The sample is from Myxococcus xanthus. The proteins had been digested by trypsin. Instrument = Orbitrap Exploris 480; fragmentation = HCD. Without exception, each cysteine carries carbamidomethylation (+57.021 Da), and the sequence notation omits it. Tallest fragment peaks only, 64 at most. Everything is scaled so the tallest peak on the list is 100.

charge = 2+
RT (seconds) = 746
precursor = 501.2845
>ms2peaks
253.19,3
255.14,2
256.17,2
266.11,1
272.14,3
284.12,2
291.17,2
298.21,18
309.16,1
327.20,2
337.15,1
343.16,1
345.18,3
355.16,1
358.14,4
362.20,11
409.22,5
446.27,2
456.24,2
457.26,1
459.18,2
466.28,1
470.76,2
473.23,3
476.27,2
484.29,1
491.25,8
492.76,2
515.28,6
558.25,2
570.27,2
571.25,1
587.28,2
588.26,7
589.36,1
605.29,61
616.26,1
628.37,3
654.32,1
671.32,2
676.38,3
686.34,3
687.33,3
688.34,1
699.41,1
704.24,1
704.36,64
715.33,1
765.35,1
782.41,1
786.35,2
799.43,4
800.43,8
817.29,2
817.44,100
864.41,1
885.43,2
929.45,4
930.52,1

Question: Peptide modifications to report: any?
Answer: No modification to report.

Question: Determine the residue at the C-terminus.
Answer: Lysine, i.e. K.

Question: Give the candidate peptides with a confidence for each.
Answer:
1) AILVNENTK: 0.99

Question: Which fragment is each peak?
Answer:
298.21: b3+
327.20: internal LVN
343.16: internal VNE
345.18: y3-NH3+
358.14: internal NEN
362.20: y3+
409.22: y7++
456.24: internal LVNE
457.26: y8-NH3++
459.18: internal NENT
473.23: y4-H2O+
491.25: y4+
587.28: y5-H2O+
588.26: y5-NH3+
605.29: y5+
687.33: y6-NH3+
704.36: y6+
799.43: y7-H2O+
817.44: y7+

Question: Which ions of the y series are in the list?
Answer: y3, y4, y5, y6 and y7.

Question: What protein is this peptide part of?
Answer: Succinate--CoA ligase [ADP-forming] subunit alpha (sucD, A0AAE6G0G7), residues 2 to 10.